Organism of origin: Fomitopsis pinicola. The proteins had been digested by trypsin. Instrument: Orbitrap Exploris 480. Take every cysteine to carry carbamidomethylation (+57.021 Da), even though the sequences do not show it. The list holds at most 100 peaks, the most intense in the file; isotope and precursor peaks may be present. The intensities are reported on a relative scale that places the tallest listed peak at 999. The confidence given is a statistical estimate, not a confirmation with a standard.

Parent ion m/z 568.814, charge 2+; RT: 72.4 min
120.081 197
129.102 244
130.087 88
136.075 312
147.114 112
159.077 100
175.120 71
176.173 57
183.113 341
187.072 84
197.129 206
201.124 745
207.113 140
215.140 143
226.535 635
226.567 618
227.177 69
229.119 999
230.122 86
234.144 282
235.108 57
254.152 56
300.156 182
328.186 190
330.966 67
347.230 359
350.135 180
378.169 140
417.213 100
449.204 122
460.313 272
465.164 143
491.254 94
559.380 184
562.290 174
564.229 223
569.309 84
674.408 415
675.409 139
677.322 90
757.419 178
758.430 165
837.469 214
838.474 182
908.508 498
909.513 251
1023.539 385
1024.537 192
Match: LDAYDVLLSK
P(correct): 0.99
Other possibilities: none in contention
Modified residues: none
Elemental formula: C52H85N11O17
Calculated monoisotopic mass: 1135.6125 Da
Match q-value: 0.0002
Residues the ladder does not order: none
Fragment annotation:
- 147.114: y_1
- 234.144: y_2
- 347.230: y_3
- 460.313: y_4
- 559.380: y_5
- 674.408: y_6
- 837.469: y_7
- 908.508: y_8
- 1023.539: y_9
- 229.119: b_2
- 300.156: b_3
- 677.322: b_6
- 129.102: y_1-H2O
- 130.087: y_1-NH3
- 201.124: a_2
- 159.077: int. DA-CO
- 187.072: int. DA
- 207.113: int. AY-CO
- 227.177: int. LL
- 235.108: int. AY
- 328.186: int. DVL
- 350.135: int. DAY
- 378.169: int. YDV
- 449.204: int. AYDV
- 465.164: int. DAYD
- 491.254: int. YDVL
- 136.075: Y immonium
- 230.122: b_2 M+1
- 675.409: y_6 M+1
- 838.474: y_7 M+1
- 909.513: y_8 M+1
- 1024.537: y_9 M+1